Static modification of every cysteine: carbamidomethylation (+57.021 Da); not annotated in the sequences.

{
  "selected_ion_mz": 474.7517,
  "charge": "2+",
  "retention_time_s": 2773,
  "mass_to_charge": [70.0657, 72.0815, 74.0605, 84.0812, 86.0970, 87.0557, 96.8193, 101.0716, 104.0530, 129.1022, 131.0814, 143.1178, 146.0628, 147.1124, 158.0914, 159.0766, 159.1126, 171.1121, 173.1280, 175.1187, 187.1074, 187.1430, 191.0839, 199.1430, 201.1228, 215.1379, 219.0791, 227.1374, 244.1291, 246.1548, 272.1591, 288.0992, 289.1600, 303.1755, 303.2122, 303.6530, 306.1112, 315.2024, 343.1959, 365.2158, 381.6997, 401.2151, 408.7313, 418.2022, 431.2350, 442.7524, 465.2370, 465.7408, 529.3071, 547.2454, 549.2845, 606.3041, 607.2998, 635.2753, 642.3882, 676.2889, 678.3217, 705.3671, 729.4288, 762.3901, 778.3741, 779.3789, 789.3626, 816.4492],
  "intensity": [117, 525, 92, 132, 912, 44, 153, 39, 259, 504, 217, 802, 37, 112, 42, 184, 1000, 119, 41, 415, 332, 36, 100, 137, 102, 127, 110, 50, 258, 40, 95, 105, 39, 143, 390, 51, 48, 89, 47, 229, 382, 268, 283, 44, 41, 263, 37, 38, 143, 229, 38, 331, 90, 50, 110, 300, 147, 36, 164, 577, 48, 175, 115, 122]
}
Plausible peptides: {"SVGVMGDKR": "98%"}
Chemical formula: C38H69N13O13S; Calculated mass: 947.4859 Da; Error: +3.2 ppm; Bonds covered: 6 of 8; Neutral mass: 947.489 Da; Stretches of unproven order: M5-D7
Peak identities:
y1 +R	175.1187
y2 +K	303.2122
y5 +MGD	606.3041
y5 2+	303.6530
y6 +V	705.3671
y7 +G	762.3901
y7 2+	381.6997
y8 2+ +V	431.2350
b2 +SV	187.1074
b3 +G	244.1291
b4 +V	343.1959
y1-NH3	158.0914
y3-NH3	401.2151
a2	159.1126
a4	315.2024
precursor-H2O 2+	465.7408
Imm-V	72.0815
Imm-K-NH3	84.0812
Imm-M	104.0530

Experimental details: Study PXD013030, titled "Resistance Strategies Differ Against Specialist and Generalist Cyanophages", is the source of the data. Sample conditions: organism: Synechococcus; treatment: cyanophage infection. Digestion enzyme: trypsin. Instrument = Q Exactive; fragmentation = HCD.